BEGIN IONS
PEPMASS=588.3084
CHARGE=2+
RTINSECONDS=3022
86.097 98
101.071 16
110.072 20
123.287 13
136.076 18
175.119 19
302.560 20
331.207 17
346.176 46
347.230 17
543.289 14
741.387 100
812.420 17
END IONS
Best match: YSIAPTPDGVR
Estimated probability: 99%
PTMs: none
Molecular formula: C52H82N14O17
Bonds covered: 5 of 10
Observed mass: 1174.602 Da
Ions assigned: Imm-L/I = 86.097 | Imm-Y = 136.076 | y1 = 175.119 | y3 = 331.207 | b3-H2O = 346.176 | y5 = 543.289 | y7 = 741.387 | y8 = 812.420

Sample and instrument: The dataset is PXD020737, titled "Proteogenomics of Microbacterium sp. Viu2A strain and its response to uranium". The sample analysed here came from Microbacterium sp. Sample conditions: strain: Viu2A. Protease used: trypsin. The experiment used Q Exactive HF as its mass spectrometer.